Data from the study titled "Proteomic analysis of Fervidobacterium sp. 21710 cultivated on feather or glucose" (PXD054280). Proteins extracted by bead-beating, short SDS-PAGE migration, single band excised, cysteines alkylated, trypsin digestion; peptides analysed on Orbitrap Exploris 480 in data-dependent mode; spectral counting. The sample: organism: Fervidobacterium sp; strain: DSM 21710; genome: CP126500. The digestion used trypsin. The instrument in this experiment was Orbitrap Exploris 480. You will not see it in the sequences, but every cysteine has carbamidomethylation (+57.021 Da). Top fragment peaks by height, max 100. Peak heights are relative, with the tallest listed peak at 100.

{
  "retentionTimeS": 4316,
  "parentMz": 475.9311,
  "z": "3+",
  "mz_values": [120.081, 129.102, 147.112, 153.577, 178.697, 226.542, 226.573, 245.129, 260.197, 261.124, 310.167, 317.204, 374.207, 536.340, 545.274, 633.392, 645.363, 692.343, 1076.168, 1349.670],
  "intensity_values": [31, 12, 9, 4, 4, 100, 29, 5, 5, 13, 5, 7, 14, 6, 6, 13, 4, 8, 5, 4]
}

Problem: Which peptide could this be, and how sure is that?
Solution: DGKPFFTPYIIK (0.99)

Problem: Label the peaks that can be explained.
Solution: y1 = 147.112, y2 = 260.197, y4 = 536.340, y5 = 633.392, y5(2+) = 317.204, b5 = 545.274, b6 = 692.343, y1-H2O = 129.102, int PYI = 374.207, imm. F = 120.081

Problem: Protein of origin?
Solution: Metallophosphatase (JM64_02385, A0A172T1V1, Fervidobacterium pennivorans), residues 132 to 143; it is shared, with other genes numbering 5.

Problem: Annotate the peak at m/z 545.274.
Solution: It is b5 at m/z 545.274: the first 5 residues (DGKPF), charge 1+.